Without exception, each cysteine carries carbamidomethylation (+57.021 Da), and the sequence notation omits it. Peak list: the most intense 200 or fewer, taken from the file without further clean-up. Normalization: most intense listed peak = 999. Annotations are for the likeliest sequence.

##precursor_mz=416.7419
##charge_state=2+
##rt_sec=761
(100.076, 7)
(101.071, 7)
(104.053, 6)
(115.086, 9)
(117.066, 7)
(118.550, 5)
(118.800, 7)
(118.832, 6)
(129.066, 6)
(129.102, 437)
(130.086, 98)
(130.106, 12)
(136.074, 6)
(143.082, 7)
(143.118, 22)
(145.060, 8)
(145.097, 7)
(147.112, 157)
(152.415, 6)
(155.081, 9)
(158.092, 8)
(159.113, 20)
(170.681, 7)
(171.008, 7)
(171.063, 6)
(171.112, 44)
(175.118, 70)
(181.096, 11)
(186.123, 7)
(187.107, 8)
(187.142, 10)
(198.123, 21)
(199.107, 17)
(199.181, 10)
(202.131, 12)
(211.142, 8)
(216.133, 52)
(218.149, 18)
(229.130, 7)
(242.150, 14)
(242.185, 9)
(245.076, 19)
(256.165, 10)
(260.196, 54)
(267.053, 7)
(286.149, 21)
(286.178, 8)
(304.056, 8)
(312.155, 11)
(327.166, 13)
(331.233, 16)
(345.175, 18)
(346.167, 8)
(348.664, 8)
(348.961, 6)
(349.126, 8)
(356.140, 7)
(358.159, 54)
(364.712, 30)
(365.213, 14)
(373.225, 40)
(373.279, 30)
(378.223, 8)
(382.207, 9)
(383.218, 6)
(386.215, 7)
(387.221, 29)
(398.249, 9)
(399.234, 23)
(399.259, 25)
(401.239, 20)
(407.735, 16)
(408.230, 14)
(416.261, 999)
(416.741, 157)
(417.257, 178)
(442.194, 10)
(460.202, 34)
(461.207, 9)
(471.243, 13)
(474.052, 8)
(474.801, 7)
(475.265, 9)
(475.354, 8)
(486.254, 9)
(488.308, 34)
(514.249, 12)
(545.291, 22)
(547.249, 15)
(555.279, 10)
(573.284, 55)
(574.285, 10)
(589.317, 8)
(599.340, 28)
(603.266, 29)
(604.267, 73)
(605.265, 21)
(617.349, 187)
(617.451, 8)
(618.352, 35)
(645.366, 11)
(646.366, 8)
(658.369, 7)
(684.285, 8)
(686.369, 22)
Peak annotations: 129.102 y1-H2O | 130.086 y1-NH3 | 130.106 y1-H2O 13C | 147.112 y1 | 198.123 b2-H2O | 199.107 b2-NH3 | 216.133 b2 | 242.185 y2-H2O | 260.196 y2 | 327.166 b3-H2O | 345.175 b3 | 358.159 internal-EDI | 364.712 y6-NH3++ | 365.213 y6-NH3++ 13C | 373.225 y6++ | 373.279 y3 | 407.735 precursor-H2O++ | 408.230 precursor-NH3++ | 416.741 precursor++ | 442.194 b4-H2O | 460.202 b4 | 461.207 b4 13C | 471.243 internal-EDII | 486.254 internal-KEDI | 488.308 y4 | 545.291 a5 | 555.279 b5-H2O | 573.284 b5 | 574.285 b5 13C | 599.340 y5-H2O | 617.349 y5 | 618.352 y5 13C | 686.369 b6
Matches:
1. SKEDIIK (very strong, 99%)
Modifications: none | Elemental formula: C36H65N9O13 | Precursor error: -1.1 ppm | Intensity explained: 45% | Cleavages seen: 6 of 6 | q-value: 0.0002 | Measured neutral mass: 831.469 Da

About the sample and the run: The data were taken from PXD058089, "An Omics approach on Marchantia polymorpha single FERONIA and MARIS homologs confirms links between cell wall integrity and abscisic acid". Organism(s): Marchantia polymorpha. Proteins were subjected to digestion with trypsin. The peptide ions were fragmented by HCD; the mass spectrometer was Q Exactive Plus.